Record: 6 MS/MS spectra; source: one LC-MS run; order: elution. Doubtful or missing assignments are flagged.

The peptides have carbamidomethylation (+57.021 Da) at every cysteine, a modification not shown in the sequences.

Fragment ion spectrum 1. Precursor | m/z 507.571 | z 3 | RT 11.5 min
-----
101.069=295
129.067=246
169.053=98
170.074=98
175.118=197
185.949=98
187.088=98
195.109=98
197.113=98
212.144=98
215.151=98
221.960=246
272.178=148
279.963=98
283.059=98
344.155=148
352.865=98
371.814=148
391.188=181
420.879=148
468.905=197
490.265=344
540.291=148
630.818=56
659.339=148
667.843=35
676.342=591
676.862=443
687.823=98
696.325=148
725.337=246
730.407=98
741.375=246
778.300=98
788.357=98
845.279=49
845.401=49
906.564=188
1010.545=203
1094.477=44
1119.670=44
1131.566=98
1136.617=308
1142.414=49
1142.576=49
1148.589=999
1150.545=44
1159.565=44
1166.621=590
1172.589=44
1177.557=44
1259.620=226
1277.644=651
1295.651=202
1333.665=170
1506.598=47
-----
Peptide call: no reliable match
Precursor neutral mass: 1519.691 Da

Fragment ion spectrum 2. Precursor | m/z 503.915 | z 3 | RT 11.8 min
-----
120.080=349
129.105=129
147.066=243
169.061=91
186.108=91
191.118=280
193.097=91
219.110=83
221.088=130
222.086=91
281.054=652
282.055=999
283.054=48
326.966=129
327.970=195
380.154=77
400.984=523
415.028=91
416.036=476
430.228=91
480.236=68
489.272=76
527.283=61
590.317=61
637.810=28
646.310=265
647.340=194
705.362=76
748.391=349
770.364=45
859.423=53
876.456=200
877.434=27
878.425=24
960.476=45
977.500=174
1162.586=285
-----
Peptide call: AFEGQTQTGTRGEK (confidence 99%)
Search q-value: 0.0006 | Organism: Bos taurus | Precursor neutral mass: 1508.723 Da | Order taken from the database: A1-F2, G4-Q5, R11-K14
Explained peaks:
- F immonium, 120.080
- a2, 191.118
- b2, 219.110
- y9-H2O++, 480.236
- y4, 489.272
- y5, 590.317
- y12-NH3++, 637.810
- y12++, 646.310
- y6, 647.340
- y7, 748.391
- y8-NH3, 859.423
- y8, 876.456
- y9-NH3, 960.476
- y9, 977.500
- y11, 1162.586

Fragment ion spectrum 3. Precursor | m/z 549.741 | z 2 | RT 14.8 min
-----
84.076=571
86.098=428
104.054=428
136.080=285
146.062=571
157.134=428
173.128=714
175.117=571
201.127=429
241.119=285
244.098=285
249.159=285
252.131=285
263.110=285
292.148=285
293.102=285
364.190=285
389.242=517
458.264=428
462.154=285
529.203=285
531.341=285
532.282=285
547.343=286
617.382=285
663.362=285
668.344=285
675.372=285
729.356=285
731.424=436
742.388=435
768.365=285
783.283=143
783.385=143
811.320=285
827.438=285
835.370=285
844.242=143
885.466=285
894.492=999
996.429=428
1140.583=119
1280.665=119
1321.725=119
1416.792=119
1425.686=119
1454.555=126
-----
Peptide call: TVSGSEESM(+15.99)R (confidence 90%)
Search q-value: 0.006 | Organism: Bos taurus | Precursor neutral mass: 1097.467 Da | Order taken from the database: T1-V2, G4-M9
Explained peaks:
- M immonium, 104.054
- a2, 173.128
- y1, 175.117
- b2, 201.127
- y7, 811.320

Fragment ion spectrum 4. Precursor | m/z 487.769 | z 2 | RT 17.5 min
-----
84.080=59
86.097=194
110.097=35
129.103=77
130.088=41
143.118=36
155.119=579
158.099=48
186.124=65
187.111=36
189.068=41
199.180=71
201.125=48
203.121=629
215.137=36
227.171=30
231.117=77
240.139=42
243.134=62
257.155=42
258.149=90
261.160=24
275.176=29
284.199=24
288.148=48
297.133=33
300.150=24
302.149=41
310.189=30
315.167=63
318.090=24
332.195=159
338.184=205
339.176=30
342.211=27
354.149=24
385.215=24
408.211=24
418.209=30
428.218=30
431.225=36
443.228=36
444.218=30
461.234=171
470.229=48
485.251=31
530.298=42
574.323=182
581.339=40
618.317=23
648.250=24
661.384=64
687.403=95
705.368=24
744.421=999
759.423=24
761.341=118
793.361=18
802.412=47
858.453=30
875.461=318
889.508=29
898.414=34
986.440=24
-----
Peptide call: VMGLLEGQK (confidence 99%)
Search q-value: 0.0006 | Organism: Bos taurus | Precursor neutral mass: 973.523 Da | Order taken from the database: Q8-K9
Explained peaks:
- K-NH3 immonium, 84.080
- L/I immonium, 86.097
- y1-H2O, 129.103
- y1-NH3, 130.088
- internal MG, 189.068
- a2, 203.121
- b2, 231.117
- internal LE, 243.134
- y2-NH3, 258.149
- y2, 275.176
- internal GLL, 284.199
- y3-NH3, 315.167
- y3, 332.195
- internal LEGQ, 428.218
- y4-H2O, 443.228
- y4, 461.234
- y5, 574.323
- y6, 687.403
- y7, 744.421
- y8-NH3, 858.453
- y8, 875.461

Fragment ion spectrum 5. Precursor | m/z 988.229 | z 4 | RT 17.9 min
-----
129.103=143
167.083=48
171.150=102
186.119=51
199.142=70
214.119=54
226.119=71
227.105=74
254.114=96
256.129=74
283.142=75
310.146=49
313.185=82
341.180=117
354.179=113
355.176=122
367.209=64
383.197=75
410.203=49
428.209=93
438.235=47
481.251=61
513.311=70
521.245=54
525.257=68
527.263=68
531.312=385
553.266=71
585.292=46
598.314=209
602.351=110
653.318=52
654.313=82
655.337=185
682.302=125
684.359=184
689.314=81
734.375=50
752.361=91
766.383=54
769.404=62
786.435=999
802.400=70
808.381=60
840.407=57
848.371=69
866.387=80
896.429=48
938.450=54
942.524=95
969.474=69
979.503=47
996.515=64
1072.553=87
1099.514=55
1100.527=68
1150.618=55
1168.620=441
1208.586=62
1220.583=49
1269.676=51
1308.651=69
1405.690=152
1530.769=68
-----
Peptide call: GGVVVSKGDDSVPPDSGVEPSPQQPEPPLEEGQGPPQEK (confidence 60%)
Precursor neutral mass: 3948.887 Da
Explained peaks:
- y1-H2O, 129.103
- b3, 214.119
- b4, 313.185
- y7-H2O++, 383.197
- y5, 598.314
- y6, 655.337
- y7-NH3, 766.383
- y8, 840.407
- y9, 969.474
- b25++, 1208.586
- y12, 1308.651
- y13, 1405.690

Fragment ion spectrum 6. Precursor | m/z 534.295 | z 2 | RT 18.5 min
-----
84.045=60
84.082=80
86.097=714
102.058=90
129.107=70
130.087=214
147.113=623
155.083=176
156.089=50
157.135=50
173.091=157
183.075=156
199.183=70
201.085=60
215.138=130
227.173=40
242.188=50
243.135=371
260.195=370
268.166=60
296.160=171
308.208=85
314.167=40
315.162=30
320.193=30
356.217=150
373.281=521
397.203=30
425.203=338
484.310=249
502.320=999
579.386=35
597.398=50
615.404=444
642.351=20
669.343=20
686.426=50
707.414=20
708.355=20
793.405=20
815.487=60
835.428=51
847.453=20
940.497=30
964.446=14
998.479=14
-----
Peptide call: no reliable match
Precursor neutral mass: 1066.575 Da

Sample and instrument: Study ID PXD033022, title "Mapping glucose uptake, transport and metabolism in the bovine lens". Species sampled: Bos taurus. Digestion enzyme: trypsin. Source instrument: TripleTOF 5600.